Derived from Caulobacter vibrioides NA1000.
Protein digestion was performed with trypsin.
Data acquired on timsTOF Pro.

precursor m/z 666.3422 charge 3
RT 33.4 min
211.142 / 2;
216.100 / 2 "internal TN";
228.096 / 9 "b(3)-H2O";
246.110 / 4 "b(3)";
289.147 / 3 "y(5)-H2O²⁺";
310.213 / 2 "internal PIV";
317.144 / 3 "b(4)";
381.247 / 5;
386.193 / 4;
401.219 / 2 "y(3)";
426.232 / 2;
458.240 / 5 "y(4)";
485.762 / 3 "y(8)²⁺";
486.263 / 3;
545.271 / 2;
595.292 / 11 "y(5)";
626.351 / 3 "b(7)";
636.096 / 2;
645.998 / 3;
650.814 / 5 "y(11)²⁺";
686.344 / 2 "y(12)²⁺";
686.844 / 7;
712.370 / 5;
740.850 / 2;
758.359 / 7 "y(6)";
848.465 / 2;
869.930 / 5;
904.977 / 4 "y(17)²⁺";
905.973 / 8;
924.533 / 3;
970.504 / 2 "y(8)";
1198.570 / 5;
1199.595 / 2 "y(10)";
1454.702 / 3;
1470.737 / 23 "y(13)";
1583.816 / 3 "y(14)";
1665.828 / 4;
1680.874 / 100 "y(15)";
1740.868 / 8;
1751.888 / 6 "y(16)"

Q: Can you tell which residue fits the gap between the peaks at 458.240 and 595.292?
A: Taking the difference yields 137.052, in agreement with histidine (H), residue mass 137.059.

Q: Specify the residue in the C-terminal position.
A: Arginine, i.e. R.

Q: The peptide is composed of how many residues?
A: Length: 19 residues.

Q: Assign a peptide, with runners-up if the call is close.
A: TSGAPIVATNDVLYHGPER (very high)

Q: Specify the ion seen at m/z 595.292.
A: That's y(5) at m/z 595.292, in other words the last 5 residues (HGPER), charge 1+.

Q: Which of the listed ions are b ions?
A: b3, b4 and b7.

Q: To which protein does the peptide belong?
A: Error-prone DNA polymerase (dnaE2, B8H427), residues 176 to 194.

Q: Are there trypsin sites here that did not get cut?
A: None.